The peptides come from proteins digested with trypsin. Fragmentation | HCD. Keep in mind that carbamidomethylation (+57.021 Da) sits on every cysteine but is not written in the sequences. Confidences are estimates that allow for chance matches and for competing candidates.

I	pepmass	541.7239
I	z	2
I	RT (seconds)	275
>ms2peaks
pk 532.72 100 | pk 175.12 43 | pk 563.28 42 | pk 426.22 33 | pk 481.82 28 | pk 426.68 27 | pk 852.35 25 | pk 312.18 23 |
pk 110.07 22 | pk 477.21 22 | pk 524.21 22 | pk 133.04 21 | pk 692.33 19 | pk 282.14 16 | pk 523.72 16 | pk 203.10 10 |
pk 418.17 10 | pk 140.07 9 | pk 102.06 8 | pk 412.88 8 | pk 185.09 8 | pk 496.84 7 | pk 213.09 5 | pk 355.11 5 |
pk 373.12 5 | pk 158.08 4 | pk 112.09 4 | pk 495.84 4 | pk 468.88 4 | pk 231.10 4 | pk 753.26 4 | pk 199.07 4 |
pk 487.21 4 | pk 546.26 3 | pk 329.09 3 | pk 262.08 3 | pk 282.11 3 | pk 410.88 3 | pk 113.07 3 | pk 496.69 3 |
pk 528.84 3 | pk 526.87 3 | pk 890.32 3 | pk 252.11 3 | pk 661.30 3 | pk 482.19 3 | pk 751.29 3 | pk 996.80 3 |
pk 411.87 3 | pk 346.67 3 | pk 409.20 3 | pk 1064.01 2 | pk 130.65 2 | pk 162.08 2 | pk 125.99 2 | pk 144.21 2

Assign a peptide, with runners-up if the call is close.
ETCEHNHR (0.99)

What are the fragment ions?
prec-H2O^2 at 532.72, y1 at 175.12, y4 at 563.28, y3 at 426.22, y6^2 at 426.68, y6 at 852.35, y2 at 312.18, immonium H at 110.07, y7^2 at 477.21, immonium C(cam) at 133.04, y5 at 692.33, y4^2 at 282.14, a2 at 203.10, y6-NH3^2 at 418.17, a1 at 102.06, b2-H2O at 213.09, b3-H2O at 373.12, immonium R-NH3 at 112.09, b2 at 231.10, b6-H2O at 753.26, y4-NH3 at 546.26, int TC at 262.08, b7-H2O at 890.32, int HN at 252.11, y5^2 at 346.67, y3-NH3 at 409.20

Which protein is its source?
Nidogen-2 (NID2, Q14112), residues 486 to 493.

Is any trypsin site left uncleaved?
No missed sites.

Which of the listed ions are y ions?
y1, y2, y3, y4, y5, y6 and y7.

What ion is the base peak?
Ion prec-H2O^2 is the peak at m/z 532.72: the whole peptide after loss of water.